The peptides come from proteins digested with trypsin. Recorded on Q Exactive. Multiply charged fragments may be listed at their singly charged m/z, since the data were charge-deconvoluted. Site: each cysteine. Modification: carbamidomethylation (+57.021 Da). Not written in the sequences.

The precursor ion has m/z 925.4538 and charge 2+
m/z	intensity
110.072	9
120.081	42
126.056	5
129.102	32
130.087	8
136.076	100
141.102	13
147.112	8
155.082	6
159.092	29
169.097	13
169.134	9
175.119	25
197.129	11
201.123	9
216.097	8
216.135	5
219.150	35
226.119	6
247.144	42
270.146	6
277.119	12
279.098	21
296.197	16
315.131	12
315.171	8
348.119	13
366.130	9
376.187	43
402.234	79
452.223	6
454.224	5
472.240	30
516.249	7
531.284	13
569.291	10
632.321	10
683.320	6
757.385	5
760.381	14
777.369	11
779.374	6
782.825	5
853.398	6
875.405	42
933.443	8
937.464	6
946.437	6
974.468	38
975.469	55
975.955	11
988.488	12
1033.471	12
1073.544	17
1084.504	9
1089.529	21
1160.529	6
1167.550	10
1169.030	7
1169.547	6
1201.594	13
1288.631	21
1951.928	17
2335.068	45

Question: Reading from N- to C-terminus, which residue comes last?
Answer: That is lysine (K).

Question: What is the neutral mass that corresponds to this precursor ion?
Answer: With 1.00728 as the proton mass, (m/z − 1.00728) × 2 = 1848.893 Da.

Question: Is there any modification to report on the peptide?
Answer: No, none.

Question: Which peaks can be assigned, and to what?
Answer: y1 +K (147.112); y4 +PSA (402.234); y5 +E (531.284); y6 +T (632.321); y8 +GA (760.381); y9 +D (875.405); y10 +V (974.468); y11 +V (1073.544); y12 +Q (1201.594); y13 +S (1288.631); b2 +VF (247.144); b3 +E (376.187); b6 +WSQ (777.369); y1-H2O (129.102); y1-NH3 (130.087); y2-NH3 (201.123); a2 (219.150); internal-SQ (216.097); internal-FE (277.119); immonium F (120.081); immonium W (159.092)

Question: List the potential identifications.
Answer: {"VFEWSQVVDGATEPSAK": "firm, 99%"}

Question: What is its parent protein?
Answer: NLE domain-containing protein (Tb04.30O21.70, Q583H9), residues 246 to 262.

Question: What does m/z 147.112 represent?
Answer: The identity of the m/z 147.112 peak is y1: the last residue (K), charge 1+.